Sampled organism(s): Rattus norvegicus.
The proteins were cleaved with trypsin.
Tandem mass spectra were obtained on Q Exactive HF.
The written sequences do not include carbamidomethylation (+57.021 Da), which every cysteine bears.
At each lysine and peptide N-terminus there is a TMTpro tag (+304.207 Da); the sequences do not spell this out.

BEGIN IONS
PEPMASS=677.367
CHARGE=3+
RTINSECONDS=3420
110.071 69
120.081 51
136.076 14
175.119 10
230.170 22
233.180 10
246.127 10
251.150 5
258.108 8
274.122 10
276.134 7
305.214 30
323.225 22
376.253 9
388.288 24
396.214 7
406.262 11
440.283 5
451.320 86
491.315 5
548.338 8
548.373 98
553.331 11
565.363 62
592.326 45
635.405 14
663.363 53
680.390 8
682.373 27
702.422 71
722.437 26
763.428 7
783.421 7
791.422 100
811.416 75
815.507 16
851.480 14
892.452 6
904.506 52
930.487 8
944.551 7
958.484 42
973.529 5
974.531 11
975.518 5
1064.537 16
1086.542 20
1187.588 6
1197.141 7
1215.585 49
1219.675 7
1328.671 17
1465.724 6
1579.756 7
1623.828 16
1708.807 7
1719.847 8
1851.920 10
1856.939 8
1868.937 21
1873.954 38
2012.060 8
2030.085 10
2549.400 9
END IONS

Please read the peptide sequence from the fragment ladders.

The neutral mass is 2029.079 Da for the 3+ precursor at m/z 677.367.

y ions in order from the C-terminus, measured from water plus a proton (19.018):
y1 451.320: +432.302 = K(+304.21)
y2 565.363: +114.043 = N
y3 702.422: +137.059 = H
y4 815.507: +113.085 = L/I
y5 944.551: +129.044 = E
y7 1219.675: +275.124 = tentatively F + Q, order unknown
Spacing between the final y ion and MH+: 810.41 = a gap of unknown composition

b ladder, read from the N-terminal end, beginning with a proton (1.007):
b1 406.262: +405.255 = T with the terminal +304.21
b2 553.331: +147.069 = F
b3 682.373: +129.042 = E
b4 811.416: +129.043 = E
b5 958.484: +147.068 = F
b6 1086.542: +128.058 = Q
b7 1215.585: +129.043 = E
b8 1328.671: +113.086 = L/I
b9 1465.724: +137.053 = H
End of the b ladder to MH+ - H2O: 546.35 = tentatively K(+304.21) + N, order unknown

Match = TFEEFQELHNK, mass (calc.) = 2029.077 Da. Telling L from I takes more than these masses.

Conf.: 99%
What each peak is:
y1: 451.32
y2: 565.36
y3: 702.42
y4: 815.51
y5: 944.55
y7: 1219.68
b1: 406.26
b2: 553.33
b3: 682.37
b4: 811.42
b5: 958.48
b6: 1086.54
b7: 1215.59
b8: 1328.67
b9: 1465.72
y2-NH3: 548.34
a4: 783.42
a5: 930.49
a7: 1187.59
p: 2030.09
internal LH: 251.15
internal QE: 258.11
internal FQ: 276.13
Imm-H: 110.07
Imm-F: 120.08
whole tag: 305.21